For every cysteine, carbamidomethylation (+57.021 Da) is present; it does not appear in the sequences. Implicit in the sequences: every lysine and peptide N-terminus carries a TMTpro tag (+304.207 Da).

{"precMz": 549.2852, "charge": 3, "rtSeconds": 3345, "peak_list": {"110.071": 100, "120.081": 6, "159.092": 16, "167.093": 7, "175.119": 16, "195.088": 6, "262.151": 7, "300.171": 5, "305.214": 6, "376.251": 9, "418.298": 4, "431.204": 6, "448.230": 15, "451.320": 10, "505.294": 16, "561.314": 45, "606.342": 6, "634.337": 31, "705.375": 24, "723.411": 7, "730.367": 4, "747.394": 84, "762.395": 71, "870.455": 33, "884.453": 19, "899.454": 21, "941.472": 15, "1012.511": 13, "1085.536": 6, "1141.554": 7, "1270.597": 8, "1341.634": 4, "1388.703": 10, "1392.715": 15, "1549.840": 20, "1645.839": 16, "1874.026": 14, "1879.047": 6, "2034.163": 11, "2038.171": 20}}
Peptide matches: {"AEEAGHWLWSR": "99%"}
Elemental formula: C69[13C]7H109N19[15N]2O20
Monoisotopic mass: 1644.8333 Da
Error: +0.3 ppm
Matched intensity: 78%
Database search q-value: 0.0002
Protein: Plexin-B2 (Plxnb2, A6K7K6)
Location: 506-516
Order not fixed by the main ion series: none
Ions assigned: 175.12 (y1+); 262.15 (y2+); 448.23 (y3+); 561.31 (y4+); 747.39 (y5+); 884.45 (y6+); 941.47 (y7+); 1012.51 (y8+); 1141.55 (y9+); 1270.60 (y10+); 376.25 (b1+); 505.29 (b2+); 634.34 (b3+); 705.38 (b4+); 762.40 (b5+); 899.45 (b6+); 1085.54 (b7+); 431.20 (y3-NH3+); 730.37 (y5-NH3+); 606.34 (a3+); 1645.84 (p+); 167.09 (int(GH-CO)); 195.09 (int(GH)); 300.17 (int(WL)); 110.07 (Imm-H); 159.09 (Imm-W); 305.21 (intact tag)

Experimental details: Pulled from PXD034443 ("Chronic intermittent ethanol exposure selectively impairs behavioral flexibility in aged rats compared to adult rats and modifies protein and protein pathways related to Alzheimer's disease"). Sample from Rattus norvegicus. Sample conditions: material: hippocampus; time: aged (70 weeks old at start); tmt mix: ethanol gavage and water gavage rats; fraction: 1. Cleaved with trypsin. The mass spectrometer used for acquisition was Q Exactive HF.